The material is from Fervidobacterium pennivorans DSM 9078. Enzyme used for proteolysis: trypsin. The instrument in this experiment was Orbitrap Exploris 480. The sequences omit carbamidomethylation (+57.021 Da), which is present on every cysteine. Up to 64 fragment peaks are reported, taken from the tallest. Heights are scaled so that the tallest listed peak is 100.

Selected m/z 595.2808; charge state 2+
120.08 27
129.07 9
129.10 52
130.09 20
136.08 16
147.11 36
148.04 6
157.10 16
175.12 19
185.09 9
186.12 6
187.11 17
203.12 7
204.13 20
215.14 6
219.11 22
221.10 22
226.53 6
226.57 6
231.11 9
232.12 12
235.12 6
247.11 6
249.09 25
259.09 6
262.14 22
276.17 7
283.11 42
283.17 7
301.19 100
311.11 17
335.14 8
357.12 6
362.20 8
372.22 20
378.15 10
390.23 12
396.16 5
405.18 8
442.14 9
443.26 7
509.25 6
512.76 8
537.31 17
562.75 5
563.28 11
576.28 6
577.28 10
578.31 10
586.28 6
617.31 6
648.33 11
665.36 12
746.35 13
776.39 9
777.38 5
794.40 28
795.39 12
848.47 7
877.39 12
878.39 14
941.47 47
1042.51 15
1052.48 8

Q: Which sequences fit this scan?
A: M[+15.9949]TFEQFKDK 0.99

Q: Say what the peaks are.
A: 120.08: immonium F, 129.10: y1-18, 130.09: y1-17, 147.11: y1, 185.09: b2-64, 221.10: a2, 249.09: b2, 262.14: y2, 372.22: y3-18, 378.15: b3-18, 390.23: y3, 396.16: b3, 405.18: int FEQ, 512.76: y8-18^2+, 537.31: y4, 586.28: parent-18^2+, 648.33: y5-17, 665.36: y5, 776.39: y6-18, 777.38: y6-17, 794.40: y6, 941.47: y7, 1042.51: y8

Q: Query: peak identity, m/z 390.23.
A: The peak at m/z 390.23 is y3: the last 3 residues (KDK), charge 1+.

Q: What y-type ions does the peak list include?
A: y1, y2, y3, y4, y5, y6, y7 and y8.